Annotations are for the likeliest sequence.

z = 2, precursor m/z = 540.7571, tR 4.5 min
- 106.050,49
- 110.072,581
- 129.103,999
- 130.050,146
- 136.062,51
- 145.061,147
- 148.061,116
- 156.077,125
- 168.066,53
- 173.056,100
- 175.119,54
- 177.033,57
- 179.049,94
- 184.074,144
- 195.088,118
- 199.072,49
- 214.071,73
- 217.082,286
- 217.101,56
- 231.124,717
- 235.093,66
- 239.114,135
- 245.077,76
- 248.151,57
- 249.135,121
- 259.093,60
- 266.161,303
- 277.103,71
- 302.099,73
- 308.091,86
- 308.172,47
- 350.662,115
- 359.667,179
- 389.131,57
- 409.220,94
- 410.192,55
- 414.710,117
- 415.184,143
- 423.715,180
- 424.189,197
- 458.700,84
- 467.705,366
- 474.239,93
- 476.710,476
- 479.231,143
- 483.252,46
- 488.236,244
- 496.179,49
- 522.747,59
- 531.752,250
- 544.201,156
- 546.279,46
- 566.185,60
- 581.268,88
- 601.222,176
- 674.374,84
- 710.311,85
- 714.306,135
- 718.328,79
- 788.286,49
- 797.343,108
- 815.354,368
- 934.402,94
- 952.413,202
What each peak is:
106.05  y1
235.09  y2
544.20  y5
601.22  y6
714.31  y7
815.35  y8
952.41  y9
476.71  y9++
266.16  b2
674.37  b6
423.72  b8++
488.24  b9++
217.08  y2-H2O
389.13  y4-H2O
797.34  y8-H2O
934.40  y9-H2O
467.71  y9-H2O++
248.15  b2-H2O
249.14  b2-NH3
414.71  b8-H2O++
479.23  b9-H2O++
531.75  parent-H2O++
145.06  GD-CO internal
173.06  GD internal
195.09  GH internal
239.11  HT internal
245.08  DE internal
302.10  GDE internal
308.17  LGH internal
409.22  HTLG internal
110.07  Imm-H
Peptide candidates:
1. KHTLGHGDES (near certain, 99%)
Chemical formula: C44H69N15O17; Precursor error: +0.1 ppm; Intensity explained: 55%; Bonds covered: 8 of 9; Precursor neutral mass: 1079.500 Da; Stretches of unproven order: G7-D8

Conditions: Sample origin: Mus musculus. The workflow contained no protease digestion step. How were the ions fragmented? By HCD.